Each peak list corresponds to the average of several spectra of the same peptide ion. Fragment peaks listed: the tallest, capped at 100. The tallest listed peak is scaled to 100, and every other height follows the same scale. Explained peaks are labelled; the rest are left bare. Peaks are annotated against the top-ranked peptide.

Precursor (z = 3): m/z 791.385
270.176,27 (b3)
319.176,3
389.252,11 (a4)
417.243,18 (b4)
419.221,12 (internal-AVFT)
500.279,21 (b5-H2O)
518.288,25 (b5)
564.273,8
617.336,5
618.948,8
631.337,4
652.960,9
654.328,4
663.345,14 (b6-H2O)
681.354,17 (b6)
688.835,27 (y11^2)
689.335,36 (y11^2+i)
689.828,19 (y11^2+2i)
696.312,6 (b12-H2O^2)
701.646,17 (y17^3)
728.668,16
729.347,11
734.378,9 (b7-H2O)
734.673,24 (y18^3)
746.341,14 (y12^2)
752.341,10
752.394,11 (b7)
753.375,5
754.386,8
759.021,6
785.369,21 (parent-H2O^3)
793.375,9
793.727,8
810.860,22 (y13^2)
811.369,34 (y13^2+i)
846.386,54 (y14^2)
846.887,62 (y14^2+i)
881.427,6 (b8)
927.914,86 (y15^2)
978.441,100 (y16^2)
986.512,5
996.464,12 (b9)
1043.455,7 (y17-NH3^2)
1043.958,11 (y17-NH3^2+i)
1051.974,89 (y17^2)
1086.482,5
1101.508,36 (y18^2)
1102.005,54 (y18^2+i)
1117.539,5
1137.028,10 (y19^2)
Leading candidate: VAVFTYAEDPC[+57.0215]RPSYPLMQK - 0.90
PTMs: carbamidomethylation on C11 | Chemical formula: C107H162N26O31S2 | Explained intensity: 88% | Bonds covered: 9 of 19 | Residues the ladder does not order: P10-K20

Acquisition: Material from Zea mays was analysed. The method of fragmentation was CID.